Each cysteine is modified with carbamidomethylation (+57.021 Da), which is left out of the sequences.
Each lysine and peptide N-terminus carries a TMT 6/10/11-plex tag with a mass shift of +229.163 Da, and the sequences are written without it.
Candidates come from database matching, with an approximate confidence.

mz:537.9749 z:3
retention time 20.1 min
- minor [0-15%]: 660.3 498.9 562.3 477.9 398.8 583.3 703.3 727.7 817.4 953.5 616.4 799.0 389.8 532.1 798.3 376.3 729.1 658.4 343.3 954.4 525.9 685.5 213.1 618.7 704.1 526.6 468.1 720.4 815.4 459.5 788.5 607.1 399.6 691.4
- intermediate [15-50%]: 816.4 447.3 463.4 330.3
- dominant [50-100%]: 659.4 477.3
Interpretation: AVSESLHPDAK
Reliability: very strong, 99%
Calculated monoisotopic mass: 1610.9034 Da; Precursor mass error: -0.3 ppm; Explained intensity: 82%; Bonds covered: 7 of 10; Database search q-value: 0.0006; Organism: Mus musculus; Observed mass: 1610.903 Da; Order not fixed by the main ion series: A1-E4
Annotation: 330.3 is y4 2+ | 343.3 is b5-H2O 2+ | 376.3 is y1 | 389.8 is y5-H2O 2+ | 398.8 is y5 2+ | 447.3 is y2 | 477.3 is b7 2+ | 498.9 is y7 2+ | 525.9 is b8 2+ | 532.1 is prec-H2O 3+ | 562.3 is y3 | 583.3 is b9 2+ | 616.4 is b4 | 618.7 is b10 2+ | 659.4 is y4 | 660.3 is y4 M+1 | 703.3 is b5 | 704.1 is b5 M+1 | 816.4 is b6 | 817.4 is b6 M+1 | 953.5 is b7 | 954.4 is b7 M+1

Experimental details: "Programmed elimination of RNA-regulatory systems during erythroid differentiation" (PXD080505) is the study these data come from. The study covers Homo sapiens and Mus musculus. The sample: material: sorted blood reticulocytes; method: TMT multiplexed, SPS-MS3 with FAIMS; fraction: BPRP fraction 12. For digestion, trypsin was used. The fragmentation method was CID. Expect fragment mass errors of up to 0.5 m/z.